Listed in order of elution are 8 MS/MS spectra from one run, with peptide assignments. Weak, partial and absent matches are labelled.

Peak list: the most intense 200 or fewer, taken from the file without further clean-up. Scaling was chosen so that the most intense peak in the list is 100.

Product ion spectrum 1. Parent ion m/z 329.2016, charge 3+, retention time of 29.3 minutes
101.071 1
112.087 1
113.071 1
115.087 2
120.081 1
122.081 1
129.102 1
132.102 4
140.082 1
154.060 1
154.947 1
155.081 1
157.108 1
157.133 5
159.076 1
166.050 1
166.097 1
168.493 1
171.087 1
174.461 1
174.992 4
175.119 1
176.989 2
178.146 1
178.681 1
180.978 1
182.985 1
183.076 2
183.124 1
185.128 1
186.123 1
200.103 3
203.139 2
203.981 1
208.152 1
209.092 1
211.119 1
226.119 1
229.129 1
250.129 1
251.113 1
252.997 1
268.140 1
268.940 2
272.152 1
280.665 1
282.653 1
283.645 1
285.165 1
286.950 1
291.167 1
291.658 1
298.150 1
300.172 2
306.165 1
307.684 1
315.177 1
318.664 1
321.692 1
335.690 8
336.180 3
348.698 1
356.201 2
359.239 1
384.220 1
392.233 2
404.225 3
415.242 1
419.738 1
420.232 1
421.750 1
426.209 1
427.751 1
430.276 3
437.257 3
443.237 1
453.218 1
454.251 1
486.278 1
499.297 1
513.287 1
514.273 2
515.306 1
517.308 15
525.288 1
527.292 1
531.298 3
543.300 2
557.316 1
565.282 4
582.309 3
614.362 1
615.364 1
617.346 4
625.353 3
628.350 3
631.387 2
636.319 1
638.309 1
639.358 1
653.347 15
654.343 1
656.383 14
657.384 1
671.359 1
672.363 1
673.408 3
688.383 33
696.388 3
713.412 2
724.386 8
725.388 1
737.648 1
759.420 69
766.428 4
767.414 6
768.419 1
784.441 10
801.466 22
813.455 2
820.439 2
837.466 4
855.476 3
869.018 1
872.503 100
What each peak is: 132.10 y1, 203.14 y2, 359.24 y3, 430.28 y4, 517.31 y5, 673.41 y6, 801.47 y7, 872.50 y8, 185.13 b2, 392.23 b7++, 427.75 b8++, 499.30 y5-H2O, 656.38 y6-NH3, 784.44 y7-NH3, 855.48 y8-NH3, 766.43 b7-NH3, 837.47 b8-NH3, 157.13 a2, 159.08 internal SA, 200.10 internal AQ, 285.17 internal QR, 315.18 internal RSA, 356.20 internal AQR, 443.24 internal AQRS, 101.07 imm(Q), 112.09 imm(R-NH3), 657.38 y6-NH3 isotope
Candidate: LAQRSARAL 99%

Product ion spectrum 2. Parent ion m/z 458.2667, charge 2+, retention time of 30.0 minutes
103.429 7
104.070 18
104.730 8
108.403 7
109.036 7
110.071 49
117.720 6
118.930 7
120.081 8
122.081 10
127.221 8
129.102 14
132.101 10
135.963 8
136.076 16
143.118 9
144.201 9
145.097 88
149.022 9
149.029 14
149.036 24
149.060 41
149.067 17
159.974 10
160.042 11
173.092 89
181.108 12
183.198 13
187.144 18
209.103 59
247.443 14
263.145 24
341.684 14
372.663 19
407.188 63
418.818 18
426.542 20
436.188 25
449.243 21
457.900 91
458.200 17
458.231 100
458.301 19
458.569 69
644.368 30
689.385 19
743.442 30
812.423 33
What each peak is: none made
Candidate: unassigned

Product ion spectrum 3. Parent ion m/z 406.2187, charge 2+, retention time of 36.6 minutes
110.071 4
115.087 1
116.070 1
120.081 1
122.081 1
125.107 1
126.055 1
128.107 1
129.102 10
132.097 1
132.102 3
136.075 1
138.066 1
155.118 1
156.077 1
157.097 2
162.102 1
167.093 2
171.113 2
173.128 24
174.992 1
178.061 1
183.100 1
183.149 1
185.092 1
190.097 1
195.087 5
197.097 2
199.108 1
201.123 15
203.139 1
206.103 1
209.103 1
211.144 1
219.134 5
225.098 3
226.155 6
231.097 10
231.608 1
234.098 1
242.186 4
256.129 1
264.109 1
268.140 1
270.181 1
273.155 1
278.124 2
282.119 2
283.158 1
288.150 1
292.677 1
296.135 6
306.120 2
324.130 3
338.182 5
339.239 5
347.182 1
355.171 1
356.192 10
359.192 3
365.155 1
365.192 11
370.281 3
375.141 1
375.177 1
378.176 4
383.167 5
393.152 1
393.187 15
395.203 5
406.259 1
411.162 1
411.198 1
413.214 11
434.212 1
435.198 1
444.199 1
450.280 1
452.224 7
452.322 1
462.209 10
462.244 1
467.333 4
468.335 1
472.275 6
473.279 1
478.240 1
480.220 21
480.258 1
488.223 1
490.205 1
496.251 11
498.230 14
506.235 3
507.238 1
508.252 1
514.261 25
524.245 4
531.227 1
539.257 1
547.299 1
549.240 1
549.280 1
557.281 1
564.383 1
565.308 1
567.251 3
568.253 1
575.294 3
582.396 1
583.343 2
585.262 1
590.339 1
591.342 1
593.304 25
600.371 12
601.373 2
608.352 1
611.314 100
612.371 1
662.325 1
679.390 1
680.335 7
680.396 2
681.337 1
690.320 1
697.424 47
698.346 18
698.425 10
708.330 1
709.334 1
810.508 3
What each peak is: 132.10 y1, 219.13 y2, 356.19 y3, 413.21 y4, 514.26 y5, 611.31 y6, 698.35 y7, 201.12 b2, 593.30 b6, 680.34 b7, 338.18 y3-H2O, 395.20 y4-H2O, 496.25 y5-H2O, 575.29 b6-H2O, 288.15 b6-H2O++, 662.33 b7-H2O, 173.13 a2, 270.18 a3, 565.31 a6, 157.10 internal SP-CO, 167.09 internal GH-CO, 171.11 internal PT-CO, 185.09 internal SP, 195.09 internal GH, 199.11 internal PT, 225.10 internal HS, 256.13 internal PTG, 264.11 internal GHS-H2O, 278.12 internal TGH-H2O, 282.12 internal GHS, 296.14 internal TGH, 383.17 internal TGHS, 393.19 internal PTGH, 480.22 internal PTGHS, 110.07 imm(H), 681.34 b7 isotope
Candidate: ISPTGHSL 99%

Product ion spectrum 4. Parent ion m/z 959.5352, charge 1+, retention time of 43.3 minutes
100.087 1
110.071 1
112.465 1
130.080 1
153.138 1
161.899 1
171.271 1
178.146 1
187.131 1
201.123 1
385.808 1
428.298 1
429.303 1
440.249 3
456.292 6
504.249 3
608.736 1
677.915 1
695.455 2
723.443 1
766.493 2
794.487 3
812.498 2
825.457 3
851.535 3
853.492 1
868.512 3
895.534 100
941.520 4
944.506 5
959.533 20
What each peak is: 504.25 y5, 201.12 b2, 456.29 b4, 723.44 b7, 794.49 b8, 440.25 y5-CH4SO, 428.30 a4, 695.46 a7, 766.49 a8, 895.53 parent-CH4SO, 941.52 parent-H2O, 959.53 parent, 429.30 a4 isotope
Candidate: VTVRPGLAM(ox) 90%

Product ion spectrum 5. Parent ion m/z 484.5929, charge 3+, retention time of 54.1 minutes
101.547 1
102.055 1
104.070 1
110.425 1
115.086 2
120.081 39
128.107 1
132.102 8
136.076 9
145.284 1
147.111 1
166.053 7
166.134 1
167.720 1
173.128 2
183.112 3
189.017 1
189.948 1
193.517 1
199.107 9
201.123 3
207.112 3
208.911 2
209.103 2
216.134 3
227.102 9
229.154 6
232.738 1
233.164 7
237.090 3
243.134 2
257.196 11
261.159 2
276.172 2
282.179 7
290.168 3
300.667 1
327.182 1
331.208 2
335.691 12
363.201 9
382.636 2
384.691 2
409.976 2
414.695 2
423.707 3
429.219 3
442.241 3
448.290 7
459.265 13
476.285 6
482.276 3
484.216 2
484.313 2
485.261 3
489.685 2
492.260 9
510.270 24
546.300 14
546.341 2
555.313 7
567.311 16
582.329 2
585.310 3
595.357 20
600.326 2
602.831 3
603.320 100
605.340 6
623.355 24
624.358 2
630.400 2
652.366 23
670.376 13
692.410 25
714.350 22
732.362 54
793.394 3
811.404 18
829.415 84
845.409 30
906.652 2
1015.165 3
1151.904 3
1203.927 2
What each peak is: 331.21 y3, 459.27 y4, 546.30 y5, 603.32 y6, 732.36 y7, 829.42 y8, 363.20 b3, 510.27 b4, 623.36 b5, 442.24 y4-NH3, 585.31 y6-H2O, 714.35 y7-H2O, 811.40 y8-H2O, 600.33 y11-H2O++, 492.26 b4-H2O, 605.34 b5-H2O, 207.11 a2, 482.28 a4, 595.36 a5, 199.11 internal PE-CO, 216.13 internal SK, 227.10 internal PE, 233.16 internal FI-CO, 261.16 internal FI, 276.17 internal KF, 429.22 internal GSQR, 476.29 internal SKFI, 102.06 imm(E), 120.08 imm(F), 624.36 b5 isotope
Candidate: FSKFIPEGSQRVG 99%

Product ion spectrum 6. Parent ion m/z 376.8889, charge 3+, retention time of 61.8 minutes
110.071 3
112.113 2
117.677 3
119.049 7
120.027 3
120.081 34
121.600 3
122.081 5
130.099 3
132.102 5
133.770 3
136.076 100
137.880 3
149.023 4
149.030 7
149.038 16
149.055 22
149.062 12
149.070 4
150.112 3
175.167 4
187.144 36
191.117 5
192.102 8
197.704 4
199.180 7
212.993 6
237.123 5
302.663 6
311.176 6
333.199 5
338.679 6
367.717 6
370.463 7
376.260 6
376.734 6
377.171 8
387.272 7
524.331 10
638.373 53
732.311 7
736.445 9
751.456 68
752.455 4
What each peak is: 132.10 y1, 387.27 y3, 524.33 y4, 638.37 y5, 751.46 y6, 311.18 y5-NH3++, 367.72 y6-NH3++, 237.12 a2, 110.07 imm(H), 136.08 imm(Y), 752.46 y6 isotope
Candidate: YTLINHRVL 99%

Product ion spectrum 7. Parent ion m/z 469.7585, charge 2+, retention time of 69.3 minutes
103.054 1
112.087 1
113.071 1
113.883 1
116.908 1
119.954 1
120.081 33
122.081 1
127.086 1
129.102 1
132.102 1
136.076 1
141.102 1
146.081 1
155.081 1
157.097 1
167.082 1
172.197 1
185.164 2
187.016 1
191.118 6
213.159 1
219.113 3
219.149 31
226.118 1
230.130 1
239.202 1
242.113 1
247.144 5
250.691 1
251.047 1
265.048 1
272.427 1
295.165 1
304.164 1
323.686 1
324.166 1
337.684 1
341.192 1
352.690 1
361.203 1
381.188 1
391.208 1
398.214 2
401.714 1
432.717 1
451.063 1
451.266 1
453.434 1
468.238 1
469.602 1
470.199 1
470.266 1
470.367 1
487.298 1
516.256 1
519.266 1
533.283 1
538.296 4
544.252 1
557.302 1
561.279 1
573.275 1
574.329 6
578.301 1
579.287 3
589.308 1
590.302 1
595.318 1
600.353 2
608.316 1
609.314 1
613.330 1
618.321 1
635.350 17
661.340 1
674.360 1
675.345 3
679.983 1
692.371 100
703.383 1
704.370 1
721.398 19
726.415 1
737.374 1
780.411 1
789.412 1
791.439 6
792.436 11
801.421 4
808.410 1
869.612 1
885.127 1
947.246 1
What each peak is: 132.10 y1, 295.17 y2, 451.27 y3, 538.30 y4, 635.35 y5, 692.37 y6, 791.44 y7, 247.14 b2, 304.16 b3, 618.32 y5-NH3, 674.36 y6-H2O, 675.35 y6-NH3, 337.68 y6-H2O++, 219.15 a2, 127.09 internal GP-CO, 129.10 internal VG-CO, 155.08 internal GP, 157.10 internal VG, 242.11 internal GPS, 341.19 internal PSR, 398.21 internal GPSR, 112.09 imm(R-NH3), 120.08 imm(F), 136.08 imm(Y)
Candidate: FVGPSRYL 98%

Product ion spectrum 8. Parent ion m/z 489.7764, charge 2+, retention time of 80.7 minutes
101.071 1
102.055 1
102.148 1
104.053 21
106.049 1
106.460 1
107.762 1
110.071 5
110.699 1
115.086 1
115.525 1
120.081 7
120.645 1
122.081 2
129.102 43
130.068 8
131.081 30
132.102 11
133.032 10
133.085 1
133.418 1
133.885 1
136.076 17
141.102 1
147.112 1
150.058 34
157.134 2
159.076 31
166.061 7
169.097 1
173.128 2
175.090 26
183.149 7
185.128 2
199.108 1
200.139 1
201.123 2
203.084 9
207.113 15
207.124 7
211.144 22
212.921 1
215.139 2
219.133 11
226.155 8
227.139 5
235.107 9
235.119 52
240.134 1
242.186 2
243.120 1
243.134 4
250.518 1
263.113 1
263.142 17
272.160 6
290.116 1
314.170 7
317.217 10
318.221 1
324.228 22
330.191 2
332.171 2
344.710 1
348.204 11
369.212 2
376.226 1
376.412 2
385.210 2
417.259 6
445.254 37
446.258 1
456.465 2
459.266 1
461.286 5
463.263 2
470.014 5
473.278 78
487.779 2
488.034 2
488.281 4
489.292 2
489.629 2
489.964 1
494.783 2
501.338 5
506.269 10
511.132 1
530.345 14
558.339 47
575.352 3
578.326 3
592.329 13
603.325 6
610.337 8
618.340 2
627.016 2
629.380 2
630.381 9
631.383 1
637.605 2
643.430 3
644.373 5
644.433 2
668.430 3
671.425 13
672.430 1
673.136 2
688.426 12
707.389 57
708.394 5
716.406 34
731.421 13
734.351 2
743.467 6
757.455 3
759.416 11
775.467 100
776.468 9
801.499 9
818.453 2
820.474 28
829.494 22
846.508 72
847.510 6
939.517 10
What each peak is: 150.06 y1, 263.14 y2, 376.23 y3, 473.28 y4, 610.34 y5, 707.39 y6, 820.47 y7, 159.08 b2, 272.16 b3, 369.21 b4, 506.27 b5, 603.33 b6, 716.41 b7, 829.49 b8, 131.08 a2, 801.50 a8, 324.23 internal PLI, 332.17 internal PHP, 348.20 internal IPH, 445.25 internal IPHP, 461.29 internal HPLI, 558.34 internal PHPLI, 104.05 imm(M), 110.07 imm(H), 446.26 internal IPHP isotope, 708.39 y6 isotope
Candidate: SAIPHPLIM 99%

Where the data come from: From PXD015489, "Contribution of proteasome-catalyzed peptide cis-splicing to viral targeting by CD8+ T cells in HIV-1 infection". organism=Homo sapiens. The study asks whether proteasome-catalyzed peptide cis-splicing generates HLA class I-bound HIV-1 epitopes on infected cells. HLA-I peptides were immunoprecipitated from HIV-1-infected and uninfected human cell lines (C8166 T cells and CD4.221 single HLA allele transfectants) and sequenced de novo by LC-MS/MS to find spliced viral peptides. Recorded for this sample: strain: CD4.221 HLA-C*03:03 transfectant; material: B cell line cells; treatment: HIV-1 NL4-3 infection; extract: HLA class I-bound peptides (W6/32 immunoprecipitation). The workflow contained no protease digestion step. MS used: Orbitrap Fusion Lumos.